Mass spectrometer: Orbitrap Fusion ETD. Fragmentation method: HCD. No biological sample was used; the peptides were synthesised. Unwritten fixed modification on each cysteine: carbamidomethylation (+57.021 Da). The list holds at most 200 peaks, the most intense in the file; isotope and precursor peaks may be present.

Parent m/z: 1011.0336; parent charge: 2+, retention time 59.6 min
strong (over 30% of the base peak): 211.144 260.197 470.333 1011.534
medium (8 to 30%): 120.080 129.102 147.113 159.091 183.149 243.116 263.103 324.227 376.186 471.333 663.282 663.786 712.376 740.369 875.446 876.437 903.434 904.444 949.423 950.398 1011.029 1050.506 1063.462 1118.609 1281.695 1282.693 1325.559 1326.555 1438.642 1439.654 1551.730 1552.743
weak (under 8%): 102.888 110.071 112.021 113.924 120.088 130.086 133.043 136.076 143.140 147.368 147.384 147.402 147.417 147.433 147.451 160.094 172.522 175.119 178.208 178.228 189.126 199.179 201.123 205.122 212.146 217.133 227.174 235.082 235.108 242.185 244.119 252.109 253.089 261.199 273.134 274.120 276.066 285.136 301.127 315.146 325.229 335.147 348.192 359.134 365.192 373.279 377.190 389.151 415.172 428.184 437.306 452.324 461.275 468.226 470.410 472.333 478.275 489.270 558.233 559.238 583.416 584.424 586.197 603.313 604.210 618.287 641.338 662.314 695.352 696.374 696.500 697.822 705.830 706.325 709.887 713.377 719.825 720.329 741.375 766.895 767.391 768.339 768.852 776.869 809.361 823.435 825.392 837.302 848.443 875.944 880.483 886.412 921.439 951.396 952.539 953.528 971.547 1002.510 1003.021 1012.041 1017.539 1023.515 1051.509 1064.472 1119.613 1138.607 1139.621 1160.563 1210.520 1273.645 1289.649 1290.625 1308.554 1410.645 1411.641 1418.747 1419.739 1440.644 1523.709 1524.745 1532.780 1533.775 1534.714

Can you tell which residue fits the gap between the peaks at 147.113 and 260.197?
A residue mass of 113.084, that of leucine or isoleucine (L/I), matches the observed gap of 113.084.

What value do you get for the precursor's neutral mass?
2020.053 Da; that is (m/z − 1.00728) times 2.

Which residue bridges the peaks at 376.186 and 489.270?
The gap equals 113.084 and corresponds to leucine or isoleucine (L/I), which has a residue mass of 113.084.

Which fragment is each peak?
110.071 = H immonium, 120.080 = F immonium, 129.102 = y1-H2O, 130.086 = y1-NH3, 133.043 = C(cam) immonium, 136.076 = Y immonium, 147.113 = y1, 183.149 = int. LP-CO, 199.179 = int. LI-CO, 211.144 = int. LP, 212.146 = int. LP iso1, 227.174 = int. LI, 235.108 = a2, 242.185 = y2-H2O, 252.109 = int. NH, 260.197 = y2, 261.199 = y2 iso1, 263.103 = b2, 273.134 = int. HY-CO, 276.066 = int. CD, 301.127 = int. HY, 324.227 = int. LLP, 325.229 = int. LLP iso1, 348.192 = a3, 365.192 = int. INH, 373.279 = y3, 376.186 = b3, 377.190 = b3 iso1, 389.151 = int. CDL, 415.172 = int. NHY, 437.306 = int. LLPL, 452.324 = y4-H2O, 461.275 = a4, 470.333 = y4, 471.333 = y4 iso1, 472.333 = y4 iso2, 478.275 = int. LINH, 489.270 = b4, 583.416 = y5, 584.424 = y5 iso1, 586.197 = int. YFCD, 603.313 = b5, 663.282 = b10^2, 663.786 = b10^2 iso1, 696.500 = y6, 712.376 = a6, 713.377 = a6 iso1, 719.825 = b11^2, 720.329 = b11^2 iso1, 740.369 = b6, 741.375 = b6 iso1, 766.895 = y12^2, 767.391 = y12^2 iso1, 823.435 = y13^2, 875.446 = a7, 876.437 = a7 iso1, 886.412 = b7-NH3, 903.434 = b7, 904.444 = b7 iso1, 1002.510 = precursor-NH3^2, 1003.021 = precursor-NH3^2 iso1, 1011.029 = precursor^2, 1011.534 = precursor^2 iso1, 1012.041 = precursor^2 iso2, 1050.506 = b8, 1051.509 = b8 iso1, 1281.695 = y10, 1282.693 = y10 iso1, 1325.559 = b10, 1326.555 = b10 iso1, 1410.645 = a11, 1411.641 = a11 iso1, 1418.747 = y11, 1419.739 = y11 iso1, 1438.642 = b11, 1439.654 = b11 iso1, 1440.644 = b11 iso2, 1532.780 = y12, 1533.775 = y12 iso1, 1551.730 = b12, 1552.743 = b12 iso1

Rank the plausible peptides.
1. FDLINHYFCDLLPLLK, 99%